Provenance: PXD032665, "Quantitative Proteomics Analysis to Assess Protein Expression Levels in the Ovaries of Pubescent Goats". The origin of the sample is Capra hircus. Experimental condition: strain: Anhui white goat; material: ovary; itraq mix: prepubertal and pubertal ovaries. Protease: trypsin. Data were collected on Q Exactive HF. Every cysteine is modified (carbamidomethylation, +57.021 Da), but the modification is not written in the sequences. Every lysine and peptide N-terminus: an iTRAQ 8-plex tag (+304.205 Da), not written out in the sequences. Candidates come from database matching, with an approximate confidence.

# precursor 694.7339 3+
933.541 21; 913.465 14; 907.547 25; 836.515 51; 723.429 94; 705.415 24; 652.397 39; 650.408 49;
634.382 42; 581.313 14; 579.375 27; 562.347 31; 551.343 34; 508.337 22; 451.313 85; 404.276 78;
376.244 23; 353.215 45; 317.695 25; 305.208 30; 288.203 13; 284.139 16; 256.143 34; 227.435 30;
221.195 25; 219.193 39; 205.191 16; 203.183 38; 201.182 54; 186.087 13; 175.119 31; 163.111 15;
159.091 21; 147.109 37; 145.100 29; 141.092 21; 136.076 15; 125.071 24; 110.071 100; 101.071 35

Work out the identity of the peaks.
451.313 is y1, 579.375 is y2, 650.408 is y3, 933.541 is y5, 404.276 is b1, 551.343 is b2, 652.397 is b3, 723.429 is b4, 836.515 is b5, 907.547 is b6, 562.347 is y2-NH3, 634.382 is b3-H2O, 705.415 is b4-H2O, 186.087 is internal AN, 256.143 is internal PW-CO, 284.139 is internal PW, 101.071 is Imm-Q, 159.091 is Imm-W, 305.208 is tag ion

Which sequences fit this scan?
{"VFTAIANQPWAQK": "99%"}

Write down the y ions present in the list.
y1, y2, y3 and y5.

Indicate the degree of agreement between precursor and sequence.
From the calculated m/z, 694.7367, an error of -4.1 ppm follows.

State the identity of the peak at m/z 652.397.
The ion at m/z 652.397 is b3, corresponding to the first 3 residues (VFT), charge 1+.